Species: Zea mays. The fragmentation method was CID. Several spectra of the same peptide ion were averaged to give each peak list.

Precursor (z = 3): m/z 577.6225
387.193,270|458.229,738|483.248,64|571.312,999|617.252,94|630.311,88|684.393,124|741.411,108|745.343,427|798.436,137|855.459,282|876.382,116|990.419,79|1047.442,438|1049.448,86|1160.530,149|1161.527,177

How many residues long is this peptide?
A total of 17 residues.

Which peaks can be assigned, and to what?
387.193 (y3), 458.229 (y4), 483.248 (b5), 571.312 (y5), 617.252 (internal-PADAFD), 630.311 (b6), 684.393 (y6), 741.411 (y7), 745.343 (b7), 798.436 (y8), 855.459 (y9), 876.382 (b8), 990.419 (b10), 1047.442 (b11), 1160.530 (b12), 1161.527 (b12 isotope)

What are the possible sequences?
KPADAFDMGGGLIAPDR (0.99)